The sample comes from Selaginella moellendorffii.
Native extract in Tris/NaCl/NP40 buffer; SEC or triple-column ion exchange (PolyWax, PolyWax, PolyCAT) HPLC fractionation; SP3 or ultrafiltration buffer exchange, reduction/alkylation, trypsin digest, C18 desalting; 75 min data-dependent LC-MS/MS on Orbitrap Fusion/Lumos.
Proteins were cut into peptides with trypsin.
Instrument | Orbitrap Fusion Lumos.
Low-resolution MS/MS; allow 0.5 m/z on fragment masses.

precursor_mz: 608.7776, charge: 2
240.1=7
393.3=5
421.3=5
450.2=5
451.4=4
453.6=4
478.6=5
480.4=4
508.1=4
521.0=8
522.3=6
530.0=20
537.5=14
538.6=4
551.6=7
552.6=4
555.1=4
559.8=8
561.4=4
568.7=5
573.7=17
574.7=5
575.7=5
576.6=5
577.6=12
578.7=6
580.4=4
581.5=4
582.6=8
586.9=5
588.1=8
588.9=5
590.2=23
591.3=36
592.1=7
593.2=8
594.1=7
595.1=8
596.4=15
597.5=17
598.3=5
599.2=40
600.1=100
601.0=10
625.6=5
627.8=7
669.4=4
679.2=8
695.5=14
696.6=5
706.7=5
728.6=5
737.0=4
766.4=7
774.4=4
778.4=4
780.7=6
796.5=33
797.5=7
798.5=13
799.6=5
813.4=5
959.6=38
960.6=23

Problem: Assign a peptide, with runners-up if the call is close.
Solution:
1. ASVYTDEEFR (confidence 99%)

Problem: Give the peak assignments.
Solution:
- 580.4: y(4)
- 695.5: y(5)
- 796.5: y(6)
- 959.6: y(7)
- 530.0: y(8)^2+
- 573.7: y(9)^2+
- 421.3: b(4)
- 766.4: b(7)
- 393.3: a(4)
- 600.1: p-18^2+
- 696.6: y(5) M+1
- 797.5: y(6) M+1
- 960.6: y(7) M+1